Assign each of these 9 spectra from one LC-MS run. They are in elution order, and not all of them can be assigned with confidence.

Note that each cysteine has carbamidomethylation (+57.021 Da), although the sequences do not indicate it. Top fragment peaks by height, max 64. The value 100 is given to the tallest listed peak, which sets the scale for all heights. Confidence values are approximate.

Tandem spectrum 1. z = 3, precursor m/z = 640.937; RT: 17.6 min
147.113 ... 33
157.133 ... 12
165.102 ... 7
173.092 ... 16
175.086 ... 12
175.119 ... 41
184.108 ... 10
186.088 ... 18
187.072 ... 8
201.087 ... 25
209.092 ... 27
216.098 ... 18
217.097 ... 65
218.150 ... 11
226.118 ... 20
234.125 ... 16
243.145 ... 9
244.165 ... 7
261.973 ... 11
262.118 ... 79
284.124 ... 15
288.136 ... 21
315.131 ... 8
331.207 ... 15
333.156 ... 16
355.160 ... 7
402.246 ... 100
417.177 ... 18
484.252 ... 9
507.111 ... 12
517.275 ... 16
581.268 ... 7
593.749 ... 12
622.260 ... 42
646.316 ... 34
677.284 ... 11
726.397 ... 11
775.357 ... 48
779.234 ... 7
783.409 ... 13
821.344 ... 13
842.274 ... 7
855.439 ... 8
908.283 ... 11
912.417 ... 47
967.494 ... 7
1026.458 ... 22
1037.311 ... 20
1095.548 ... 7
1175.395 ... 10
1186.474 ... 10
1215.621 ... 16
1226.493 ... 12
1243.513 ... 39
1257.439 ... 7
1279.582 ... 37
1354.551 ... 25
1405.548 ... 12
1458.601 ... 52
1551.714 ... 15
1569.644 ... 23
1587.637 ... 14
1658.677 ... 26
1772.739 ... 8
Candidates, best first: no peptide assigned

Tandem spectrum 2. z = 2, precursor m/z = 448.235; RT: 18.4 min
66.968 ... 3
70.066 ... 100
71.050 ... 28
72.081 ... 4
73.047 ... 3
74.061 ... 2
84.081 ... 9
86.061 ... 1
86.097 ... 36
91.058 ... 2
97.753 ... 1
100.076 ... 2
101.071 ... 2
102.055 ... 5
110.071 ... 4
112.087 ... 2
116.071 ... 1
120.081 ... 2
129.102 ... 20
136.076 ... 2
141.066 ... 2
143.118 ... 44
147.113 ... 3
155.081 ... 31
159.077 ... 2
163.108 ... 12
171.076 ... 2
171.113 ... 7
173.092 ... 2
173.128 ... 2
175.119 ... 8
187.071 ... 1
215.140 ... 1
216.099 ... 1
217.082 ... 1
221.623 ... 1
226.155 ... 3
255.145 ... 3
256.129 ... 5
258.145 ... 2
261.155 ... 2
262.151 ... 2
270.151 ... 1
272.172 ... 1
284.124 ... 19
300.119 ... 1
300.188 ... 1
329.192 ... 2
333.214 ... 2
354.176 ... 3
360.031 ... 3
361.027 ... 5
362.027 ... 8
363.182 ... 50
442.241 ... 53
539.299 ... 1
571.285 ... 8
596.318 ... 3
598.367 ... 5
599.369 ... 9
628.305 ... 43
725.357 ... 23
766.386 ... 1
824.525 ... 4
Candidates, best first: no peptide assigned

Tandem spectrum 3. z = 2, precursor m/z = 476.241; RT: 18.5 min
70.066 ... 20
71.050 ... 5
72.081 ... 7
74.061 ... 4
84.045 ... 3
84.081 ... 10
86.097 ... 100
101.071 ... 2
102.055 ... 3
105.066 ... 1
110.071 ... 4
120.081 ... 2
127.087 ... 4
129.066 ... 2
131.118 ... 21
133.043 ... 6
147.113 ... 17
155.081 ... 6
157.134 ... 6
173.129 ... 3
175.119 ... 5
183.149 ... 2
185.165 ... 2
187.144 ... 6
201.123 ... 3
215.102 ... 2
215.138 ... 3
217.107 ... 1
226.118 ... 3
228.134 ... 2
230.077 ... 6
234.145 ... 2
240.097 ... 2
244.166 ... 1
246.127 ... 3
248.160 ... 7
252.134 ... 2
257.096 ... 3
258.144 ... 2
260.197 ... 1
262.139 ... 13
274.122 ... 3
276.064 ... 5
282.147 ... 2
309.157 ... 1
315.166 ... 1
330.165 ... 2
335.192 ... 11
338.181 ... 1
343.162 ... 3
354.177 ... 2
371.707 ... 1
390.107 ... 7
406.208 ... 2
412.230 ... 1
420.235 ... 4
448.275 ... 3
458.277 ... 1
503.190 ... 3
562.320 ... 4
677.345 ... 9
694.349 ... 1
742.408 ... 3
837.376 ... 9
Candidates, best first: unassigned

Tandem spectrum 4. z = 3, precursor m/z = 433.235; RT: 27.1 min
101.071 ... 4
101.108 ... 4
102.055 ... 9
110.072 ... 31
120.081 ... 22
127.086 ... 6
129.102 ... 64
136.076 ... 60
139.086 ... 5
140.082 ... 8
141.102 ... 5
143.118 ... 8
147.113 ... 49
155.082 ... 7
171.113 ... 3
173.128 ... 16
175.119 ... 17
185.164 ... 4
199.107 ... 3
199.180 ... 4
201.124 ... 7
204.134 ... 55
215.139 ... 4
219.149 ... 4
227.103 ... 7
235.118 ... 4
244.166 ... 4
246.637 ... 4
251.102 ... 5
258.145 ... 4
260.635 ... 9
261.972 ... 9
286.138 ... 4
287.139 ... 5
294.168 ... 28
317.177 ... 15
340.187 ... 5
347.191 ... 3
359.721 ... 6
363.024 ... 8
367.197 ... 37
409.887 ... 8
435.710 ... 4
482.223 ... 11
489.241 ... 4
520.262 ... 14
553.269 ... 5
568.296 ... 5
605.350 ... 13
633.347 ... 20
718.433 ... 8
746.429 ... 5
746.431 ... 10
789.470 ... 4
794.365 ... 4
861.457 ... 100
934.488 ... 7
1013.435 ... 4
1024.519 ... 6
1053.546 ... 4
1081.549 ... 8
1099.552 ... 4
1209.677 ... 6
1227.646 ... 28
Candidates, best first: no confident match

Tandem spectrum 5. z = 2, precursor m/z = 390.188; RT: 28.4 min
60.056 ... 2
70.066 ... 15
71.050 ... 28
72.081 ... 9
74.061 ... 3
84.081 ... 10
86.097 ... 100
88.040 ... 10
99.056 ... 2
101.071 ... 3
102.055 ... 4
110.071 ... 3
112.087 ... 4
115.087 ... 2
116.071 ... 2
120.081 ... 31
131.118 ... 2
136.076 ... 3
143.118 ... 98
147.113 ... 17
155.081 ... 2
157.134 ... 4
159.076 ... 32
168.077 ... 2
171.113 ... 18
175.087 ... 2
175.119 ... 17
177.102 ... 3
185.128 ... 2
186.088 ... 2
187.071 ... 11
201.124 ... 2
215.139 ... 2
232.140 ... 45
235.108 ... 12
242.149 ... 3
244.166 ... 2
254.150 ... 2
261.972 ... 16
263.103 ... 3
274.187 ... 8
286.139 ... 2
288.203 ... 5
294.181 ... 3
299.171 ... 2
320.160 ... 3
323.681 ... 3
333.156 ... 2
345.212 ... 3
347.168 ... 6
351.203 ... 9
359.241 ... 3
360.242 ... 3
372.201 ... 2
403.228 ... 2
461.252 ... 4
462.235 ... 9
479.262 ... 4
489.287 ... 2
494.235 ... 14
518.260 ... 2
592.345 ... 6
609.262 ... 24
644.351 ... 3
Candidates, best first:
1) GLDFDGR, probability 65%
2) another sequence or form, probability 35%
Identified fragments: y1 175.119, y2 232.140, y3 347.168, y4 494.235, y5 609.262, b2 171.113, b3 286.139, a2 143.118, int. DF-CO 235.108, int. DF 263.103, immonium L/I 86.097, immonium D 88.040, immonium R-NH3 112.087, immonium F 120.081

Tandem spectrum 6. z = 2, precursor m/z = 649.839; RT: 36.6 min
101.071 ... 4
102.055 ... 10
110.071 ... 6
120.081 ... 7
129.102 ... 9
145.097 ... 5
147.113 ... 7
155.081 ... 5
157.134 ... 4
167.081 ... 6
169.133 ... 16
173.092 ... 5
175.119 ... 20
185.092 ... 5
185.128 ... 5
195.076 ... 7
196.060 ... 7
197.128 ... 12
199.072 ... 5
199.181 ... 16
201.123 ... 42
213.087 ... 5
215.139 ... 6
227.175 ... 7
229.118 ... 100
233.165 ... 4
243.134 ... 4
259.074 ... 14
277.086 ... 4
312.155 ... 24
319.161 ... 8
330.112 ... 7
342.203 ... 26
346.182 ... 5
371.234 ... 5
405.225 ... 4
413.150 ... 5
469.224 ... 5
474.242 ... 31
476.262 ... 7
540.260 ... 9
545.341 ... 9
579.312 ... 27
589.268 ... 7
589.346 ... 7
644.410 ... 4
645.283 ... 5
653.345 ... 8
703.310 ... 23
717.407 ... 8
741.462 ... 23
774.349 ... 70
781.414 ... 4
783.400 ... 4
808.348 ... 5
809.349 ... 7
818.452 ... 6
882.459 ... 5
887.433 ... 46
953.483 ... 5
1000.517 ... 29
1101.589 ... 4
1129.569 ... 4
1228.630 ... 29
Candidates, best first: unassigned

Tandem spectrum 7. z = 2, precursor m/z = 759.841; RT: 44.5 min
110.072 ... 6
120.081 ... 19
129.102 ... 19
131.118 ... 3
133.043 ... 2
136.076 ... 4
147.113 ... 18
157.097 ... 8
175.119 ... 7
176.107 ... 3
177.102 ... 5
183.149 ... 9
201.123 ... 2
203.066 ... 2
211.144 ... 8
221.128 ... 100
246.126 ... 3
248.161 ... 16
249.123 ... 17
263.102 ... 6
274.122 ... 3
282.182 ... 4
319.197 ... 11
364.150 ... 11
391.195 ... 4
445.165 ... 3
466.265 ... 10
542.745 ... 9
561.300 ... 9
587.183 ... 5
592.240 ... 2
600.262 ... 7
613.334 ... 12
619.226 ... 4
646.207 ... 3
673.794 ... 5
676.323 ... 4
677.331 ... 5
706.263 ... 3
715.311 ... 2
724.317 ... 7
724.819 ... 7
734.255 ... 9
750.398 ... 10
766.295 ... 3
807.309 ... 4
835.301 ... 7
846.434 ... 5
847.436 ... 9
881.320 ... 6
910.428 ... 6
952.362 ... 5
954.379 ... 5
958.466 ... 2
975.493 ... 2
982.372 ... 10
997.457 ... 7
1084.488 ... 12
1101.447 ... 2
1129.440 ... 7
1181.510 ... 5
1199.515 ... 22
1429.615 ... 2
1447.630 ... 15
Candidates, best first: not identified

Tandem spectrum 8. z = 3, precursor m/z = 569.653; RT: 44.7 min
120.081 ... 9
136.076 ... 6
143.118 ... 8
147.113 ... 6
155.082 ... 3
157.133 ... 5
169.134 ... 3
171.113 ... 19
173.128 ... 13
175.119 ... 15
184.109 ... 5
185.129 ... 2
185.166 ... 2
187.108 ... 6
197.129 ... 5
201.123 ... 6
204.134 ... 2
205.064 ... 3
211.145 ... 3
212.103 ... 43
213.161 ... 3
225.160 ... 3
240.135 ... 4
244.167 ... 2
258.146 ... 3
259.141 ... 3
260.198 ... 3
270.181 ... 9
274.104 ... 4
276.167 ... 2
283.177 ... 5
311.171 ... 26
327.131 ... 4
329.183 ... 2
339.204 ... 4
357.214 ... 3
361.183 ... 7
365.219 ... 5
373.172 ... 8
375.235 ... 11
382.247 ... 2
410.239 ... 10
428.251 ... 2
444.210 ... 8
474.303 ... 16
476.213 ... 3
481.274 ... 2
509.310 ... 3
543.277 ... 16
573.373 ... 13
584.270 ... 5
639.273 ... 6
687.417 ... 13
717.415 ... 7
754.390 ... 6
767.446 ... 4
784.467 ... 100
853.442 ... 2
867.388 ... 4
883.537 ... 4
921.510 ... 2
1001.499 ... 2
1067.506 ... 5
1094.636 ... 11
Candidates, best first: unidentified

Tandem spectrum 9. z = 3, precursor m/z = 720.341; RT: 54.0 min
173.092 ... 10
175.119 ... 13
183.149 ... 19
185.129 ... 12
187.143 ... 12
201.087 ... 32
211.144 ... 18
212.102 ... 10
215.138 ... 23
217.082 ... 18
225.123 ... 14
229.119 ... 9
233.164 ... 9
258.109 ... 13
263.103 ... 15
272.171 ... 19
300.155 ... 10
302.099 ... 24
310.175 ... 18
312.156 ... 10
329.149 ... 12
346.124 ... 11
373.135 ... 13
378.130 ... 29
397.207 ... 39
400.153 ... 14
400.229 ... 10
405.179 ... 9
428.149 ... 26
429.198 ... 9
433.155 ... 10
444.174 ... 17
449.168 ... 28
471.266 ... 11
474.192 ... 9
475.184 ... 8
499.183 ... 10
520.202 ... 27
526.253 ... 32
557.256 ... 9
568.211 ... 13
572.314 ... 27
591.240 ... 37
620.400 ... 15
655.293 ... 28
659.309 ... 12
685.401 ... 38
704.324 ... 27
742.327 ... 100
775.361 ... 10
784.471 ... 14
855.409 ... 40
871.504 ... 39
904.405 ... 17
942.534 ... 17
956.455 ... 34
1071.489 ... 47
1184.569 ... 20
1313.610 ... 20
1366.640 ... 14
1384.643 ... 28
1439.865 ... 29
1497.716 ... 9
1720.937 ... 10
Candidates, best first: no reliable match

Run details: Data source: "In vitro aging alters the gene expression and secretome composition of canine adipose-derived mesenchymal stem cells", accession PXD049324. The sample was taken from Canis lupus familiaris. Conditions of this sample: strain: adipose-derived mesenchymal stem cells; material: secretome (conditioned culture medium); health: healthy donor; medium: serum-free DMEM low glucose, 48 h; extract: TCA/deoxycholate protein precipitation, trypsin digest. Digestion enzyme: trypsin. Acquisition instrument: Q Exactive Plus.